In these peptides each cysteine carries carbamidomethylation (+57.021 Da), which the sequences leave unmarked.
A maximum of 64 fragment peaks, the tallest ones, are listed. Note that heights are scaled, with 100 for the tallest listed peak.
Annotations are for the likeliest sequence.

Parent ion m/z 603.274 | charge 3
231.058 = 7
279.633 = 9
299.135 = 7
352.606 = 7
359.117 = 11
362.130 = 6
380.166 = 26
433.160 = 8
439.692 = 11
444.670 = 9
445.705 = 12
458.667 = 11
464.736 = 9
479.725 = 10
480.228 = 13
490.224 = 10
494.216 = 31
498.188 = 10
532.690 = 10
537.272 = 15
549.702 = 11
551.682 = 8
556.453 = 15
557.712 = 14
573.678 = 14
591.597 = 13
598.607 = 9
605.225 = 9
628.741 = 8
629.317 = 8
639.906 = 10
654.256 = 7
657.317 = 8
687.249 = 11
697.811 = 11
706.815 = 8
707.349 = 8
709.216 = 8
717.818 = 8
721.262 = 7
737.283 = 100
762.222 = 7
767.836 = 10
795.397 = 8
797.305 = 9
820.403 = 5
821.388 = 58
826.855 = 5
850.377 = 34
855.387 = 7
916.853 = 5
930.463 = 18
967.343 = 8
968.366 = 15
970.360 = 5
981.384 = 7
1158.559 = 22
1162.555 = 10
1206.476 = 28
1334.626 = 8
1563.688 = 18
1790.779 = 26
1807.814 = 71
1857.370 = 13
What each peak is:
m/z 490.224: y4
m/z 737.283: y6
m/z 850.377: y7
m/z 494.216: y8^2+
m/z 707.349: b6
m/z 821.388: b7
m/z 479.725: b8^2+
m/z 1158.559: b10
m/z 380.166: b3-H2O
m/z 1807.814: parent
Best hit: YPHE(-18.01)VVNHLSCDEAR
Match confidence: very low, 30%
Measured neutral mass: 1806.800 Da

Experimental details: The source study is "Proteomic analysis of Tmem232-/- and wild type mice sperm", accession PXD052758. Species sampled: Mus musculus. Peptides were generated by digestion with trypsin. The peptides were measured on timsTOF Pro. Multiply charged fragments may be listed at their singly charged m/z, since the data were charge-deconvoluted.